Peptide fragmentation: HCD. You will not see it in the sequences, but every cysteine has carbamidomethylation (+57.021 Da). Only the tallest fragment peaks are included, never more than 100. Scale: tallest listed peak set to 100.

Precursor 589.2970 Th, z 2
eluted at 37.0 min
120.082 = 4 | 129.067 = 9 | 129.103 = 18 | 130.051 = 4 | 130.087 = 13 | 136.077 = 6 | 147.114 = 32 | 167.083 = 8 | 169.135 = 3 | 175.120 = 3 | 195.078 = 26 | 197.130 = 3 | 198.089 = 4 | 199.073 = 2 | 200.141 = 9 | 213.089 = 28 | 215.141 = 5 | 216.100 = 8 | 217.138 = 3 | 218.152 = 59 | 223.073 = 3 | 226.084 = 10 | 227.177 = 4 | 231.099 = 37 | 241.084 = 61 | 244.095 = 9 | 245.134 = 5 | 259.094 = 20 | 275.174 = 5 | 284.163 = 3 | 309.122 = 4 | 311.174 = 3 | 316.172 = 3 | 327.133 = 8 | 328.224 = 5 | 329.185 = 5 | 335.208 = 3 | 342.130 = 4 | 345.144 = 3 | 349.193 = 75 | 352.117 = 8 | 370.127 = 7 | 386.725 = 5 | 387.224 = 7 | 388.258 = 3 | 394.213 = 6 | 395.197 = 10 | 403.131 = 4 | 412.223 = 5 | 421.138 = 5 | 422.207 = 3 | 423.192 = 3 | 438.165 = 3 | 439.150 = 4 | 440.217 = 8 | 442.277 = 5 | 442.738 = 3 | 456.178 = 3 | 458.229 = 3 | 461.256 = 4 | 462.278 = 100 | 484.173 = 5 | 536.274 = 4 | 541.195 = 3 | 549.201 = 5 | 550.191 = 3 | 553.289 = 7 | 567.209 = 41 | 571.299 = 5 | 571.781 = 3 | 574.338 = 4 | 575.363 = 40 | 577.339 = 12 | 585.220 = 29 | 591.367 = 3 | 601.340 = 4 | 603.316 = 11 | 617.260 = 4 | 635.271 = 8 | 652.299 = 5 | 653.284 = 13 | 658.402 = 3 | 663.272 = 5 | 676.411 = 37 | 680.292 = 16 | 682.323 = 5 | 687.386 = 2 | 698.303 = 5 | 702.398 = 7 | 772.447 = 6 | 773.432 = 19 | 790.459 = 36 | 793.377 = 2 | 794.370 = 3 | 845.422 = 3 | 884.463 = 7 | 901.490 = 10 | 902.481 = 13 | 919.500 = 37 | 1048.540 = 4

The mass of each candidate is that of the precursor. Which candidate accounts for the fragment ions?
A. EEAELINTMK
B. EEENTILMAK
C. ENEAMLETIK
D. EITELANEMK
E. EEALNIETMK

EEENTILMAK, labeled B. Count the b and y ions that match: 4 for A, 10 for B, 3 for C, 2 for D and 4 for E.

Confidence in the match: confident, 99%
Fragment matches:
129.103 → y1-H2O
130.087 → y1-NH3
147.114 → y1
197.130 → internal-TI-H2O
198.089 → internal-NT-H2O
200.141 → y2-H2O
215.141 → internal-TI
216.100 → internal-NT
217.138 → internal-LM-CO
218.152 → y2
226.084 → internal-EN-H2O
227.177 → internal-IL
231.099 → a2
241.084 → b2-H2O
244.095 → internal-EN
245.134 → internal-LM
259.094 → b2
311.174 → internal-NTI-H2O
316.172 → internal-LMA
327.133 → internal-ENT-H2O
328.224 → internal-TIL
329.185 → internal-NTI
345.144 → internal-ENT
349.193 → y3
370.127 → b3-H2O
386.725 → y7-H2O++
458.229 → internal-ENTI
462.278 → y4
484.173 → b4-H2O
575.363 → y5
585.220 → b5-H2O
658.402 → y6-H2O
676.411 → y6
698.303 → b6-H2O
772.447 → y7-H2O
773.432 → y7-NH3
790.459 → y7
901.490 → y8-H2O
919.500 → y8
1048.540 → y9